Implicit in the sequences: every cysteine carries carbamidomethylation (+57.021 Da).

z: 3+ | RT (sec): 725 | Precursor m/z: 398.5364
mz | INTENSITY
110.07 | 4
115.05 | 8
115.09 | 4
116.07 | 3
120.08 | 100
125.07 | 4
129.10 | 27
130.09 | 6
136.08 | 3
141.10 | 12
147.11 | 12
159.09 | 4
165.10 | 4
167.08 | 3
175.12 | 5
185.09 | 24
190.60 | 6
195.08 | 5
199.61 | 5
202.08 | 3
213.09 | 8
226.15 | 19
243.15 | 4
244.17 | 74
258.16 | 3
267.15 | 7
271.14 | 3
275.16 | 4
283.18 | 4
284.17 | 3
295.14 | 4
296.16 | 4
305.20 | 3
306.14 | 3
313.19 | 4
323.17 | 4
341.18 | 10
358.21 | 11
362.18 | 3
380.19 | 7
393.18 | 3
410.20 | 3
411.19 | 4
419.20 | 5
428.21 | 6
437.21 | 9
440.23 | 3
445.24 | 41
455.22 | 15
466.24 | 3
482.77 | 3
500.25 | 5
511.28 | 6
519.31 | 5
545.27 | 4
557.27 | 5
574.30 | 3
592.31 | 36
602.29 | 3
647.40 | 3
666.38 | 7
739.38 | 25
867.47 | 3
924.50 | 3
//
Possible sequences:
- DPK(+114.04)FFSNPK 0.99
Mass error: -0.3 ppm
Cleavages seen: 7 of 8
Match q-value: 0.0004
Observed mass: 1192.587 Da
Residues the ladder does not order: D1-P2
Annotated peaks: 120.08 [imm(F)]; 129.10 [y1-H2O]; 130.09 [y1-NH3]; 147.11 [y1]; 185.09 [a2]; 195.08 [b2-H2O]; 202.08 [internal-SN]; 213.09 [b2]; 226.15 [y2-H2O]; 244.17 [y2]; 267.15 [internal-FF-CO]; 295.14 [internal-FF]; 341.18 [y3-NH3]; 358.21 [y3]; 428.21 [y4-NH3]; 437.21 [b3-H2O]; 445.24 [y4]; 455.22 [b3]; 574.30 [y5-H2O]; 592.31 [y5]; 602.29 [b4]; 739.38 [y6]

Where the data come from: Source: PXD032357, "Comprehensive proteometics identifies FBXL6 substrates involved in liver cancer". Sample: Mus musculus. Recorded for this sample: material: liver tissue; health: normal tissue. The sample was digested using trypsin. The peptide ions were fragmented by HCD; the mass spectrometer was Orbitrap Fusion.